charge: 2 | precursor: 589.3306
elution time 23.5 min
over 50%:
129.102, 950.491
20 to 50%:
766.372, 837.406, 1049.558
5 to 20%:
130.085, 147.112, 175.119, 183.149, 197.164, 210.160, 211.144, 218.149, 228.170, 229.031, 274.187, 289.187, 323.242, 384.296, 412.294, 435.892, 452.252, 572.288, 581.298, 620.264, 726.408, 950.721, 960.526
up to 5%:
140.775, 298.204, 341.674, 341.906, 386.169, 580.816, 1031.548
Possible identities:
  KVLAGQEYAAK 0.99
Modifications: none | Molecular formula: C53H88N14O16 | Matched intensity: 83% | Cleavages seen: 9 of 10 | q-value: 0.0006 | Protein's organism: Homo sapiens
What each peak is: 129.102 y1-H2O, 130.085 y1-NH3, 147.112 y1, 210.160 b2-H2O, 211.144 b2-NH3, 218.149 y2, 228.170 b2, 289.187 y3, 323.242 b3-H2O, 384.296 a4, 386.169 internal-AGQE, 412.294 b4, 452.252 y4, 580.816 precursor-NH3²⁺, 581.298 y5, 726.408 b7, 766.372 y7, 837.406 y8, 950.491 y9, 960.526 b9, 1031.548 b10, 1049.558 y10

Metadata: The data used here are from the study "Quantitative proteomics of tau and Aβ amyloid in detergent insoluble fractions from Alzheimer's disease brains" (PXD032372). The sample material stems from Homo sapiens. Sarkosyl-insoluble pellets from frontal cortex of Alzheimer's disease brains were analysed by quantitative proteomics to measure amyloid-beta and tau peptides and their modifications. All runs are from AD brains; there is no control group. Sample details: material: frontal cortex; clinical group: Alzheimer's disease. Digestion enzyme: trypsin. MS/MS on Orbitrap Eclipse, fragmentation by HCD.